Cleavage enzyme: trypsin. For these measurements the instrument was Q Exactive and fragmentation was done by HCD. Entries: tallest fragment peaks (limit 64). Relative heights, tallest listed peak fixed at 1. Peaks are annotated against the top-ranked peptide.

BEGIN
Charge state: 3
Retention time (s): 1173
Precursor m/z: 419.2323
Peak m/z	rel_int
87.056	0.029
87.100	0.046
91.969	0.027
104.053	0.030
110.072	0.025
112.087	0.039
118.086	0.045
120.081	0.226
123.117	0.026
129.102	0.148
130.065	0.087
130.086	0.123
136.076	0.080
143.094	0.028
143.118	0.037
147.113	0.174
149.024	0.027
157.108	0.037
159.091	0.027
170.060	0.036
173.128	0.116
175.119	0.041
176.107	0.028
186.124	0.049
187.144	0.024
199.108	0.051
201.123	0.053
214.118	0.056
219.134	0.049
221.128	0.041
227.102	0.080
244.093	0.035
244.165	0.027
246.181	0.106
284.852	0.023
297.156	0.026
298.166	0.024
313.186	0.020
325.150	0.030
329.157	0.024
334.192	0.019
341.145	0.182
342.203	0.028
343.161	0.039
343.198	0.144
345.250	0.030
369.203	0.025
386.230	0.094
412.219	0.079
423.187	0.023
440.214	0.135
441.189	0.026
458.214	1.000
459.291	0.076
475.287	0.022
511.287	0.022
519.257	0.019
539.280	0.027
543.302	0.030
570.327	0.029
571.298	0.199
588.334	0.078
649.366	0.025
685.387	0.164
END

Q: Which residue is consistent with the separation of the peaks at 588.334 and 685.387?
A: Spacing 97.053 -> proline (P), residue mass 97.053.

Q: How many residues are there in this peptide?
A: 10 residues long.

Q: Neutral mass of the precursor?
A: That works out to 1254.675 Da: (m/z − 1.00728) × 3.

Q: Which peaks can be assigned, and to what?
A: 147.113 y(1) +K; 246.181 y(2) +V; 345.250 y(3) +V; 173.128 y(3)++; 459.291 y(4) +N; 588.334 y(5) +E; 685.387 y(6) +P; 343.198 y(6)++; 458.214 b(3) +RWN[Deamidated]; 571.298 b(4) +L; 129.102 y(1)-H2O; 130.086 y(1)-NH3; 570.327 y(5)-H2O; 334.192 y(6)-H2O++; 441.189 b(3)-NH3; 543.302 a(4); 186.124 int NV-CO; 199.108 int PE-CO; 214.118 int NV; 227.102 int PE; 244.093 int EN; 313.186 int NVV; 325.150 int ENV-H2O; 341.145 int PEN; 343.161 int ENV; 440.214 int PENV; 539.280 int PENVV; 87.056 imm(N); 112.087 imm(R-NH3); 159.091 imm(W)

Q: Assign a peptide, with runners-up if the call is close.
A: RWN[Deamidated]LPENVVK
Estimated probability: 98%